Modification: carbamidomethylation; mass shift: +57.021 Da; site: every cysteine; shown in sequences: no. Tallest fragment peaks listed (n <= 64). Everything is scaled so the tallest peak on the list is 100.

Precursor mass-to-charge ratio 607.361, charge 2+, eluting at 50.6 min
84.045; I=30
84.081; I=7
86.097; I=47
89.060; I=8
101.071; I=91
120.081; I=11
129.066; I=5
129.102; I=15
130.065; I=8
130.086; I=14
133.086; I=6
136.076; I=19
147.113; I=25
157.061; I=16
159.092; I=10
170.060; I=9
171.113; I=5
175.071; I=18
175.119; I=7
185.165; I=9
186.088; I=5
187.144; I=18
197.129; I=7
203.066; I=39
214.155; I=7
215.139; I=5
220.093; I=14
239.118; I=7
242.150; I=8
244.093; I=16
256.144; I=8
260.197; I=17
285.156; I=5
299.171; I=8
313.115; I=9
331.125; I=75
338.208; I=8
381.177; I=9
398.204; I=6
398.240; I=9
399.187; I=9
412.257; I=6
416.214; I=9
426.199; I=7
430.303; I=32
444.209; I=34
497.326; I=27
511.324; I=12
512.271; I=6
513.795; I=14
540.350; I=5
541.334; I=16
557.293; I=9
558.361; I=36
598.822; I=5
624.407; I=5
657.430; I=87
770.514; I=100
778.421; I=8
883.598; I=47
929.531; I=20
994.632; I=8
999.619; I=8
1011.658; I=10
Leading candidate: SDQLLVQGLLK (prob. 99%)
PTMs: none
Molecular formula: C54H96N14O17
Theoretical neutral mass: 1212.7078 Da
Explained intensity: 74%
Backbone bonds with an ion: 8 of 10
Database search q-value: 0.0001
Source protein: CheY subfamily (sll1292, P73175)
Location: 12-22
Protein's organism: Synechocystis sp.
Neutral mass: 1212.707 Da
Peak labels:
immonium Q-NH3	84.045
immonium K-NH3	84.081
immonium L/I	86.097
immonium Q	101.071
y1-H2O	129.102
y1-NH3	130.086
y1	147.113
internal GL	171.113
a2	175.071
internal QG	186.088
b2	203.066
internal QL-CO	214.155
internal QL	242.150
internal DQ	244.093
y2	260.197
internal VQG	285.156
internal QGL	299.171
b3-H2O	313.115
b3	331.125
internal LVQG	398.240
internal QGLL	412.257
a4	416.214
b4-H2O	426.199
y4	430.303
b4	444.209
y5-NH3	541.334
b5	557.293
y5	558.361
y6	657.430
y7	770.514
y8	883.598
y9-NH3	994.632
y9	1011.658

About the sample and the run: The sample under study is from Synechocystis sp. PCC 6803 substr. GT-I. Sample details: strain: PCC 6803 substrain GT-I; material: cells; medium: BG-11; setting: turbidostat photobioreactor, artificial day-night light regime, 7% CO2. The proteins were cleaved with trypsin. Fragmentation was carried out by HCD, with Q Exactive HF as the instrument.